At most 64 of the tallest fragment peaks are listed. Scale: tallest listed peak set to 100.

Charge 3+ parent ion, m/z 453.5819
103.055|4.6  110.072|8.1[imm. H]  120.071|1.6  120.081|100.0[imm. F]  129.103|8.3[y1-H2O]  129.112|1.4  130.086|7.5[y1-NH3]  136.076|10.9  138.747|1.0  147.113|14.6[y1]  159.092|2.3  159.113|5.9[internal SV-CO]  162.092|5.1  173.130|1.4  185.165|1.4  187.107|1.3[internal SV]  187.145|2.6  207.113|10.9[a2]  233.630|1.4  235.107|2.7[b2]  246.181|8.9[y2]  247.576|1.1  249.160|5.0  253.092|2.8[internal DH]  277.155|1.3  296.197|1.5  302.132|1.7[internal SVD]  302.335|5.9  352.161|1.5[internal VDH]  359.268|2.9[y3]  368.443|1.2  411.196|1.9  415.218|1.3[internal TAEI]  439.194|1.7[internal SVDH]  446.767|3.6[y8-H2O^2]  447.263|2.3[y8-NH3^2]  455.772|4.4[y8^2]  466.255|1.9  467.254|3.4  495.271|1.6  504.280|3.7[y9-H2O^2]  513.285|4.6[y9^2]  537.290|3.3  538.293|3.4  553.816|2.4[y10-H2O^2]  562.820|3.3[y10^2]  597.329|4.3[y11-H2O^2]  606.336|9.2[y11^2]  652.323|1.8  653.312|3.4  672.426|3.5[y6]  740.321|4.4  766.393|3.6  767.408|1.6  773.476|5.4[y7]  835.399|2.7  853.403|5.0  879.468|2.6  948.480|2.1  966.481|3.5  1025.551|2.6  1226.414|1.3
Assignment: FSVDHTAEILVK - 0.99
Modified residues: none | Elemental formula: C62H99N15O19 | Monoisotopic mass: 1357.7242 Da | Precursor error: -0.2 ppm | Intensity explained: 69% | Backbone bonds with an ion: 9 of 11 | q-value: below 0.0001 | Protein match: Uncharacterized protein (QR46_2268, A0A132NUH9) | Residues: 38-49 | Species: Giardia duodenalis | Neutral mass: 1357.724 Da

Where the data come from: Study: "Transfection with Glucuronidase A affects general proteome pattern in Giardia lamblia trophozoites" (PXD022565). organism=Giardia duodenalis assemblage B. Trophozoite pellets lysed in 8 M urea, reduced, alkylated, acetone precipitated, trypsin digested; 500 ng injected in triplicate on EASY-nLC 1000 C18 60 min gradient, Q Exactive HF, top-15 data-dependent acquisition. Cleaved with trypsin. Measured on Q Exactive HF (HCD).